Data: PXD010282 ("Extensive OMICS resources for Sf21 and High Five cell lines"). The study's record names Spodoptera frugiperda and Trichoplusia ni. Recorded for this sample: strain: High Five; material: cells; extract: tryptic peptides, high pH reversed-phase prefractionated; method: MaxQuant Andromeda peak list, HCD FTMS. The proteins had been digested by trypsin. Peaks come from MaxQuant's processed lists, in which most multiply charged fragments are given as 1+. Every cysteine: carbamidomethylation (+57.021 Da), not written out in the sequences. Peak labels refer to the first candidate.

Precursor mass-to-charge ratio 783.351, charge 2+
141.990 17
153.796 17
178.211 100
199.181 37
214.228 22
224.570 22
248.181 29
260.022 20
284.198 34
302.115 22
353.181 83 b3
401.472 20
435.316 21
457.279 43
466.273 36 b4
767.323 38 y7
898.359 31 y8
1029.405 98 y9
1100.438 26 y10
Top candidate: [Gln->pyro-Glu]-QQLLAMMDTMMGGR
Assignment confidence: 0.90
Mods: cyclisation to pyroglutamate on the N-terminus
Formula: C63H108N18O20S4
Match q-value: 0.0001
Neutral mass: 1564.687 Da
Order not shown by the fragments: Q1-L3, D8-R14